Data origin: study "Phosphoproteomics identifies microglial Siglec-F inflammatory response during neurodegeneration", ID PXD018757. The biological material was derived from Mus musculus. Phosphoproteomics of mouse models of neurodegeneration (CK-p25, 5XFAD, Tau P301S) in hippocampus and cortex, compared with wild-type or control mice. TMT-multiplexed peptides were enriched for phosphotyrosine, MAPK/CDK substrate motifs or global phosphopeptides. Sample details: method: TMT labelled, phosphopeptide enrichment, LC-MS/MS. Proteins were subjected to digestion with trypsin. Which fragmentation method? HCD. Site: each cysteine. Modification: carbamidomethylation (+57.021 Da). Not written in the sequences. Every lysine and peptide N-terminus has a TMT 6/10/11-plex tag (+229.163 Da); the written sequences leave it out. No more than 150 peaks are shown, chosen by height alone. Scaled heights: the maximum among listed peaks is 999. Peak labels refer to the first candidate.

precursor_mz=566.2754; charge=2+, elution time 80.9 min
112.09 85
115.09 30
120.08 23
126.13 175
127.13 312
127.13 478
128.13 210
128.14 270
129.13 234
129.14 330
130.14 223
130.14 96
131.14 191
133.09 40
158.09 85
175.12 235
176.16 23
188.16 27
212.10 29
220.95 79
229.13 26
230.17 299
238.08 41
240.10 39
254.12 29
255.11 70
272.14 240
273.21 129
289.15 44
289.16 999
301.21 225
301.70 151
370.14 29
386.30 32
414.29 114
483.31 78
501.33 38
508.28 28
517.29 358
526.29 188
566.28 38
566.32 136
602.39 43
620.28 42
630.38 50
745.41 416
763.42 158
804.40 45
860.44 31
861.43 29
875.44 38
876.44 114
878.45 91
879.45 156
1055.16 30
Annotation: imm R-NH3 at 112.09; imm F at 120.08; reporter ion at 126.13; reporter ion at 127.13; reporter ion at 127.13; reporter ion at 128.13; reporter ion at 128.14; reporter ion at 129.13; reporter ion at 129.14; reporter ion at 130.14; reporter ion at 130.14; reporter ion at 131.14; y1-NH3 at 158.09; y1 at 175.12; whole tag at 230.17; y2-NH3 at 272.14; a1 at 273.21; y2 at 289.16; b1 at 301.21; a2 at 386.30; b2 at 414.29; b3-H3PO4 at 483.31; precursor-H3PO4++ at 517.29; y5-H3PO4 at 620.28; b4-H3PO4 at 630.38; b5-H3PO4 at 745.41
Proposed peptides:
1. ALS(ph)FDNR (confidence 99%)
Elemental formula: C43[13C]4H76N12[15N]O17P
Precursor error: +3.4 ppm
Cleavages seen: 4 of 6
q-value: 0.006
Protein match: Protein kinase C epsilon type (Prkce, P16054)
Residues the ladder does not order: S3-D5